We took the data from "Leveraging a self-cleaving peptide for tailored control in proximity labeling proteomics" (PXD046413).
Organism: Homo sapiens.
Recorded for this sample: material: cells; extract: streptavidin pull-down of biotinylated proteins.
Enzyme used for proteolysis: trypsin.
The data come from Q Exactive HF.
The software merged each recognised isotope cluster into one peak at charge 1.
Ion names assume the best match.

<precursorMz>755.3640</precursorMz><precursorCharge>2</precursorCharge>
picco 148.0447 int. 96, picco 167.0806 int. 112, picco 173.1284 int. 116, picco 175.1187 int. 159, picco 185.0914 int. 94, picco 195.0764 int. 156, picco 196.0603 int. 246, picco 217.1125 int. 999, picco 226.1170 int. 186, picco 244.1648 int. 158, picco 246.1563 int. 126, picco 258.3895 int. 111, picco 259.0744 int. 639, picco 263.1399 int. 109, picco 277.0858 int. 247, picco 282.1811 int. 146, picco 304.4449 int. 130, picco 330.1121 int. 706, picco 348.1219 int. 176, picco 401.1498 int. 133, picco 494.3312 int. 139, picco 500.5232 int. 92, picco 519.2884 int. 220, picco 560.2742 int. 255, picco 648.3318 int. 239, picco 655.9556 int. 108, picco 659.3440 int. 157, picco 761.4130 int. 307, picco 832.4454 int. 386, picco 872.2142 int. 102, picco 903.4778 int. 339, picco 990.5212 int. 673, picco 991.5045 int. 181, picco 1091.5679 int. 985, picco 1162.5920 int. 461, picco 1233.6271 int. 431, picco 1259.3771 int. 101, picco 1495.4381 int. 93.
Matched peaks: y1 = 175.12, y2 = 246.16, y5 = 519.29, y6 = 648.33, y7 = 761.41, y8 = 832.45, y9 = 903.48, y10 = 990.52, y11 = 1091.57, y12 = 1162.59, y13 = 1233.63, b2 = 277.09, b3 = 348.12, b2-H2O = 259.07, b3-H2O = 330.11, b4-H2O = 401.15
Putative IDs:
1. EM[Oxidation]AATSAAIETATAR (prob. 0.99)
Chemical formula: C60H104N18O25S | Theoretical neutral mass: 1508.7141 Da | Error: -0.4 ppm | Backbone bonds with an ion: 11 of 14 | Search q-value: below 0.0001 | From protein: Huntingtin-interacting protein 1 (HIP1, O00291) | Position in protein: 786-800 | Protein's organism: Homo sapiens | Neutral mass: 1508.713 Da | Order not fixed by the main ion series: E1-M2, T11-T13